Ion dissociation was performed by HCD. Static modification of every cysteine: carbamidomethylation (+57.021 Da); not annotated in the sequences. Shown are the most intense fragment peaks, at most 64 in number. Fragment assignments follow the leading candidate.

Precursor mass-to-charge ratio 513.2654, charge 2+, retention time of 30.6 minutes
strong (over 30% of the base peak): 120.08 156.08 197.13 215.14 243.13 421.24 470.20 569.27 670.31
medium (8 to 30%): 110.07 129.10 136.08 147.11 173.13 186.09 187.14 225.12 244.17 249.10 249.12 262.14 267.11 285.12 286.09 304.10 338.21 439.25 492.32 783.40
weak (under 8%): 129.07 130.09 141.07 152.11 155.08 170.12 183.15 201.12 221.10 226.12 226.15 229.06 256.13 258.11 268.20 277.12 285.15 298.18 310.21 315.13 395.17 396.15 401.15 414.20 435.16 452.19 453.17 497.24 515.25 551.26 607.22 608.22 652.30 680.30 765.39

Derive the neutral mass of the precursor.
The expression (m/z − 1.00728) × 2 evaluates to 1024.516 Da.

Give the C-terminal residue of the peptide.
That is histidine (H).

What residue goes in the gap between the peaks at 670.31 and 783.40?
Measured gap 113.09 versus residue mass 113.08: a match to leucine or isoleucine (L/I).

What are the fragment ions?
156.08 is y1 +H, 285.12 is y2 +E, 470.20 is y4 +GQ, 569.27 is y5 +V, 670.31 is y6 +T, 783.40 is y7 +L, 243.13 is b2 +EL, 267.11 is y2-18, 395.17 is y3-18, 396.15 is y3-17, 452.19 is y4-18, 453.17 is y4-17, 551.26 is y5-18, 652.30 is y6-18, 765.39 is y7-18, 225.12 is b2-18, 338.21 is b3-18, 439.25 is b4-18, 215.14 is a2, 173.13 is internal TV-28, 201.12 is internal TV, 258.11 is internal QE, 285.15 is internal VGQ, 315.13 is internal GQE, 414.20 is internal VGQE, 110.07 is imm. H

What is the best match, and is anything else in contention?
ELLTVGQEH
Confidence: confident, 99%

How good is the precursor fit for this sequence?
Referenced to the computed m/z of 513.2667, the error is -2.6 ppm.

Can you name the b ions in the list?
b2.